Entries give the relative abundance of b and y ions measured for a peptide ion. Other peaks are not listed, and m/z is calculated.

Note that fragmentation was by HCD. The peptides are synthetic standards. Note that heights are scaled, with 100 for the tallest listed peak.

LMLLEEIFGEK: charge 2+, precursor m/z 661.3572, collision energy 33
147.113 5 y1
245.132 100 b2
276.155 2 y2
333.177 16 y3
358.216 31 b3
471.300 3 b4
480.245 31 y4
482.753 2 y8++
539.295 2 y9++
593.329 16 y5
722.372 24 y6
729.385 2 b6
851.415 68 y7
964.499 76 y8
1077.583 91 y9
1208.623 13 y10

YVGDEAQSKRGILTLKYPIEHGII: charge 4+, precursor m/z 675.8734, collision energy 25
132.102 6 y1
245.186 1 y2
263.139 18 b2
320.160 1 b3
389.727 4 y7++
439.266 1 y4
471.258 4 y8++
535.306 1 y9++
587.328 1 b16+++
641.683 4 b17+++
689.409 1 y18+++
756.102 4 y20+++
778.446 9 y7
794.444 4 y21+++
800.429 3 b21+++
813.452 100 y22+++
816.441 4 b15++
819.436 6 b22+++
846.474 10 y23+++
857.131 4 b23+++
880.489 6 b16++
941.509 4 y8
962.020 2 b17++

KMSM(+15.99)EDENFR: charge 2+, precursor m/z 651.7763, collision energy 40
175.119 57 y1
260.143 29 b2
322.187 12 y2
347.175 7 b3
436.230 46 y3
565.273 100 y4
680.300 57 y5
809.342 55 y6
956.378 5 y7
1043.410 31 y8
1174.450 11 y9

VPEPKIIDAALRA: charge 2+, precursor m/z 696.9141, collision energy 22
197.128 15 b2
326.171 36 b3
423.224 10 b4
501.314 42 y5
534.332 86 y10++
551.319 4 b5
598.854 35 y11++
616.341 7 y6
647.380 100 y12++
664.403 6 b6
729.425 16 y7
842.509 10 y8
892.514 26 b8
1067.657 35 y10
1196.700 11 y11

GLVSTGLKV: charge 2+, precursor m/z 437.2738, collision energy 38
118.086 6 y1
171.113 70 b2
246.181 100 y2
270.181 6 b3
357.213 2 b4
359.265 9 y3
416.287 21 y4
458.261 6 b5
517.334 21 y5
604.366 60 y6
703.435 25 y7

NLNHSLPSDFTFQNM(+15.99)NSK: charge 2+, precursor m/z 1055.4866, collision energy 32
228.134 9 b2
234.145 6 y2
342.177 11 b3
479.236 46 b4
495.223 9 y4
566.268 74 b5
609.266 11 y5
679.352 88 b6
737.325 9 y6
884.902 34 y15++
978.464 7 b9
985.441 9 y8
1132.509 10 y9
1431.621 100 y12
1544.705 19 y13
1631.737 9 y14

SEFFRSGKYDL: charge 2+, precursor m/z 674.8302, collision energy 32
132.102 20 y1
217.082 83 b2
247.129 32 y2
364.150 28 b3
410.192 12 y3
538.287 29 y4
551.769 62 b9++
566.793 20 y9++
609.283 82 b10++
631.314 11 y10++
667.320 19 b5
811.373 22 b7
939.468 100 b8
985.510 27 y8
1102.532 14 b9
1132.579 39 y9